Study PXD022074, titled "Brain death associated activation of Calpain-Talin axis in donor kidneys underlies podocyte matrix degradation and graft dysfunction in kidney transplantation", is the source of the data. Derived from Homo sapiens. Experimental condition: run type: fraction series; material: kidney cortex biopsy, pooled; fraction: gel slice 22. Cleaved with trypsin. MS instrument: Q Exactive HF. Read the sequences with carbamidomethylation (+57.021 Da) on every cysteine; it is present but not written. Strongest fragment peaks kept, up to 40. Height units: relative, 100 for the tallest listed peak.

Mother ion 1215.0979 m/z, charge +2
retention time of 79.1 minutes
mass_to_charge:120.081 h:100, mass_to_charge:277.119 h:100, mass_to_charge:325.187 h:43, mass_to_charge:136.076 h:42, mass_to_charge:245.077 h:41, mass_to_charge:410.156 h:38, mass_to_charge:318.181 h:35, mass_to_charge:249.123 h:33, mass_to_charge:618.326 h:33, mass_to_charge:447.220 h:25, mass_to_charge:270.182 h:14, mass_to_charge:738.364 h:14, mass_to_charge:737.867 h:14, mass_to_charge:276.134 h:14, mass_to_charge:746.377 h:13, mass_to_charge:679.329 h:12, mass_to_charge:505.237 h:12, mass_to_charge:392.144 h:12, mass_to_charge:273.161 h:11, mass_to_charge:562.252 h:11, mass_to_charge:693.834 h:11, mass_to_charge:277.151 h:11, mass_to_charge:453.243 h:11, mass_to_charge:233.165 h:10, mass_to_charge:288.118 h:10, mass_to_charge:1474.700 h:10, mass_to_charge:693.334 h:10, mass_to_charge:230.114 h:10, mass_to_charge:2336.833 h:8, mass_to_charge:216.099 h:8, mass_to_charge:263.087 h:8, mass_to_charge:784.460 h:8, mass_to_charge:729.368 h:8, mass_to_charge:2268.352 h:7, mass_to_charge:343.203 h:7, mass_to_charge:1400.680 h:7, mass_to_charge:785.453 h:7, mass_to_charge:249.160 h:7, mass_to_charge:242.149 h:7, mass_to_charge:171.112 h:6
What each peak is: [(263.087, "y2"), (410.156, "y3"), (679.329, "y6"), (276.134, "b2"), (505.237, "b5"), (618.326, "b6"), (746.377, "b8"), (1474.700, "b15"), (245.077, "y2-H2O"), (392.144, "y3-H2O"), (562.252, "y5-H2O"), (171.112, "internal IG"), (216.099, "internal QS"), (230.114, "internal SAA"), (242.149, "internal LQ"), (249.123, "internal FE-CO"), (270.182, "internal LVG"), (277.119, "internal FE"), (288.118, "internal EAS"), (318.181, "internal GLF"), (447.220, "internal GLFE"), (120.081, "imm F"), (136.076, "imm Y")]
ID: FQSAAIGALQEASEAYLVGLFED
Assignment confidence: very likely
Mods: none | Calculated mass: 2428.1798 Da | Intensity explained: 75% | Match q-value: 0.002 | Protein: Histone H3.3 (H3-3A, P84243) | Location: 85-107 | Neutral mass: 2428.181 Da | Specificity: one end was not made by the enzyme